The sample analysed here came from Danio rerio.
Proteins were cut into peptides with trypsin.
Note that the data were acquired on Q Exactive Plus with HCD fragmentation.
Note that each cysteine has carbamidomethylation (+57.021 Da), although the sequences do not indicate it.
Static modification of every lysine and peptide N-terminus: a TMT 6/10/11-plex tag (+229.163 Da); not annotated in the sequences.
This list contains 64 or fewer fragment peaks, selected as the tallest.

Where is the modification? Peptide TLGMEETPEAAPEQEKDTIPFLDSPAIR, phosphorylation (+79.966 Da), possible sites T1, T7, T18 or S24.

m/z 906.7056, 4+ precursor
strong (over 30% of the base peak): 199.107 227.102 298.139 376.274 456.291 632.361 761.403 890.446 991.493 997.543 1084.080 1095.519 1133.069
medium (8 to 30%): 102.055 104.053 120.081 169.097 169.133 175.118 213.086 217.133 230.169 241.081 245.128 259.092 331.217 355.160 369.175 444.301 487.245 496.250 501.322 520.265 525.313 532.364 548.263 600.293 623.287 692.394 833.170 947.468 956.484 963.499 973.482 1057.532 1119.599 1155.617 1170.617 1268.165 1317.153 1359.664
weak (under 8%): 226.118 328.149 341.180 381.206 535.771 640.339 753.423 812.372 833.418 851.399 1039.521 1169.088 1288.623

When tested against y9^2+ at 548.263, y5 at 623.287 and y9 at 1095.519, the placement at S24 holds and the placement at T18 does not. A modification at S24 accounts for b7 at 991.493, y9 at 1095.519 and y17^2+ at 1133.069, whereas one at T7 does not. S24 accounts for b5 at 761.403, b6 at 890.446 and b7 at 991.493, which T1 cannot do. The position is S24, as in TLGMEETPEAAPEQEKDTIPFLDS[+79.9663]PAIR.

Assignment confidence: confident
Identified fragments: 102.055 -> imm(E) | 104.053 -> imm(M) | 120.081 -> imm(F) | 169.097 -> internal-AP | 175.118 -> y1 | 199.107 -> internal-TP | 217.133 -> internal-PF-28 | 227.102 -> internal-PE | 230.169 -> tag ion | 241.081 -> internal-EE-18 | 245.128 -> internal-PF | 259.092 -> internal-EE | 298.139 -> internal-PEA | 328.149 -> internal-ETP | 331.217 -> b1 | 355.160 -> internal-PEQ | 369.175 -> internal-PEAA | 444.301 -> b2 | 456.291 -> y4 | 501.322 -> b3 | 525.313 -> y5-98 | 548.263 -> y9^2+ | 623.287 -> y5 | 632.361 -> b4 | 640.339 -> y6-98 | 753.423 -> y7-98 | 761.403 -> b5 | 851.399 -> y7 | 890.446 -> b6 | 956.484 -> internal-PEQEKD | 963.499 -> a7 | 973.482 -> b7-18 | 991.493 -> b7 | 997.543 -> y9-98 | 1084.080 -> y17-98^2+ | 1095.519 -> y9 | 1119.599 -> y18-98^2+ | 1133.069 -> y17^2+ | 1268.165 -> y21-98^2+ | 1288.623 -> b10 | 1317.153 -> y21^2+ | 1359.664 -> b11